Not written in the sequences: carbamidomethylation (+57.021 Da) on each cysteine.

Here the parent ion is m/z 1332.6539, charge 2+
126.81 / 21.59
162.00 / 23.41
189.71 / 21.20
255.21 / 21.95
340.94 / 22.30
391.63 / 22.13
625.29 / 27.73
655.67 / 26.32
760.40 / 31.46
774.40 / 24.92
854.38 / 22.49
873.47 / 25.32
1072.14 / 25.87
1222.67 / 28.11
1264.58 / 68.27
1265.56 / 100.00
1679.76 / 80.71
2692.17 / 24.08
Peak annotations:
- 625.29: y5
- 1264.58: y11
- 760.40: b7
- 873.47: b8
Candidate: AFVDVDLLLGEIDPDQADITYEGR
Certainty: low
Observed mass: 2663.293 Da

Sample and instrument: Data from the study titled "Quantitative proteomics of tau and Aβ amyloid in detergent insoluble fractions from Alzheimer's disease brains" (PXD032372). This sample is of Homo sapiens origin. Sample conditions: material: frontal cortex; clinical group: Alzheimer's disease. The enzyme used for digestion was trypsin. The spectra come from Orbitrap Eclipse, and fragmentation was by HCD.